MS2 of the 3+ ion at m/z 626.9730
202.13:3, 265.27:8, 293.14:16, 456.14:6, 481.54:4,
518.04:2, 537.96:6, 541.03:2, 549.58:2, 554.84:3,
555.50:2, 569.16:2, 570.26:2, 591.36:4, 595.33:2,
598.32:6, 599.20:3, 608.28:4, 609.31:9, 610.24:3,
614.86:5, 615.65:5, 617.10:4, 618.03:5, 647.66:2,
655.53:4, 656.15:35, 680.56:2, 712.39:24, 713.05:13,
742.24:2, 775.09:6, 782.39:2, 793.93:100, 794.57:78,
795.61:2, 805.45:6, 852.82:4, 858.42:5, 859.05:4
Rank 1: YEYIDSFRPLGFQ(deam)SR
Confidence in the match: 95%
PTMs: deamidation on Q13; Molecular formula: C87H123N21O26; Theoretical neutral mass: 1877.8948 Da; Backbone bonds with an ion: 10 of 14; Precursor neutral mass: 1877.897 Da; Residues the ladder does not order: P9-L10, G11-S14
What each peak is:
202.13:3 (?), 265.27:8 (a2), 293.14:16 (b2), 456.14:6 (b3), 481.54:4 (y8^2+),
518.04:2 (?), 537.96:6 (?), 541.03:2 (?), 549.58:2 (?), 554.84:3 (y9^2+),
555.50:2 (?), 569.16:2 (b4), 570.26:2 (?), 591.36:4 (?), 595.33:2 (y5),
598.32:6 (y10^2+), 599.20:3 (?), 608.28:4 (?), 609.31:9 (?), 610.24:3 (?),
614.86:5 (?), 615.65:5 (?), 617.10:4 (?), 618.03:5 (?), 647.66:2 (?),
655.53:4 (?), 656.15:35 (y11^2+), 680.56:2 (?), 712.39:24 (y12^2+), 713.05:13 (?),
742.24:2 (?), 775.09:6 (?), 782.39:2 (?), 793.93:100 (y13^2+), 794.57:78 (?),
795.61:2 (?), 805.45:6 (y7), 852.82:4 (b14^2+), 858.42:5 (y14^2+), 859.05:4 (?)

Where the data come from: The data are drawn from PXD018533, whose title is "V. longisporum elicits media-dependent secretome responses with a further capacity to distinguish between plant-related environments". The biological material was derived from Verticillium longisporum. Sample details: strain: Vl43; material: culture supernatant (exoproteome); medium: simulated xylem medium; time: 4 days in test medium after 4 days pre-culture. The proteins underwent trypsin digestion. Acquisition: CID on LTQ Orbitrap Velos. Low-resolution MS/MS; allow 0.5 m/z on fragment masses.